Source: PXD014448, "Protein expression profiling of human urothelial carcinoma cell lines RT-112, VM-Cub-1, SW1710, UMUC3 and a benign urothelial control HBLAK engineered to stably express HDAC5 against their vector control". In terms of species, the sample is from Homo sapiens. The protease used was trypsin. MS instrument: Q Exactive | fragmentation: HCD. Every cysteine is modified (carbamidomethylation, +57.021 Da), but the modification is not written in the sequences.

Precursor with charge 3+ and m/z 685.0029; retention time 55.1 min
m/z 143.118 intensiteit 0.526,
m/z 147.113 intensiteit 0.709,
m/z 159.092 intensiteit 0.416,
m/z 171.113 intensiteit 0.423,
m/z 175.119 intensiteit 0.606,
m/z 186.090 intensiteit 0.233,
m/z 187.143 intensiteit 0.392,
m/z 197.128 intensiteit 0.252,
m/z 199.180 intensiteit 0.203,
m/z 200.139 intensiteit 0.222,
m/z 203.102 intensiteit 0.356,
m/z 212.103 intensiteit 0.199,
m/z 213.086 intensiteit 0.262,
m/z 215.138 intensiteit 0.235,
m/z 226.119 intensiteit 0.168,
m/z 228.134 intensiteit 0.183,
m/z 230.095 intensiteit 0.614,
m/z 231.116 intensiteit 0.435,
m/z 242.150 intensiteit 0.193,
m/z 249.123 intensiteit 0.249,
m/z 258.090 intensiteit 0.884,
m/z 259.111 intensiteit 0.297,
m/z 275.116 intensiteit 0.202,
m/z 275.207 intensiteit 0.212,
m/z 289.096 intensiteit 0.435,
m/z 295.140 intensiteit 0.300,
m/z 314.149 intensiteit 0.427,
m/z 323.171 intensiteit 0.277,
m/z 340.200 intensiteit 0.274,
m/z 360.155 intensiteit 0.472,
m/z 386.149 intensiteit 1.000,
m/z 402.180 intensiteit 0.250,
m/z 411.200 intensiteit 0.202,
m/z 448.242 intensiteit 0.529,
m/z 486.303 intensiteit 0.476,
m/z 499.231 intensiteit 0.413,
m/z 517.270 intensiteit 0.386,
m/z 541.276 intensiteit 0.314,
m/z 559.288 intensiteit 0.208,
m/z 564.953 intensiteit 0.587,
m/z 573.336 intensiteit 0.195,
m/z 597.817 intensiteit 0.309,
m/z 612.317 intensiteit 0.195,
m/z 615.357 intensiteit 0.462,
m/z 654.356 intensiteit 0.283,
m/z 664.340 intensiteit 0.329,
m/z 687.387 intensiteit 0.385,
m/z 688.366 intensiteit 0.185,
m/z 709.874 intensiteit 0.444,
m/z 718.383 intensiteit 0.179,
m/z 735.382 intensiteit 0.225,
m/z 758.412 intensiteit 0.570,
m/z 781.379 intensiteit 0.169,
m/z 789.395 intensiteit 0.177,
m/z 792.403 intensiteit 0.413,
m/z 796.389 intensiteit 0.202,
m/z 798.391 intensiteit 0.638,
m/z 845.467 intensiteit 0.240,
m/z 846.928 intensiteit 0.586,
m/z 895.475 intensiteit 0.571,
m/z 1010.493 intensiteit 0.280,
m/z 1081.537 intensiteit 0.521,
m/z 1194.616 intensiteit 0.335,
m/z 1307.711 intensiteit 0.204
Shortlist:
  GGAGALGGAGGVQGAAGRAAGGCPR	90%
Formula: C81H137N33O28S
Calculated mass: 2052.0032 Da
Precursor mass error: -7.9 ppm
Explained intensity: 14%
Cleavages seen: 8 of 24
Protein: Isoform 3 of Coiled-coil domain-containing protein 88B (CCDC88B, A6NC98-3)
Position in protein: 2-26
Protein's organism: Homo sapiens
Precursor neutral mass: 2051.987 Da
Stretches of unproven order: G1-A3, G4-A5, L6-G8, V12-G14, A16-P24
Annotated peaks: 175.119 y1 | 664.340 y14(2+) | 186.090 b3 | 314.149 b5 | 541.276 b8 | 612.317 b9 | 1010.493 b14 | 1081.537 b15 | 709.874 b19-H2O(2+)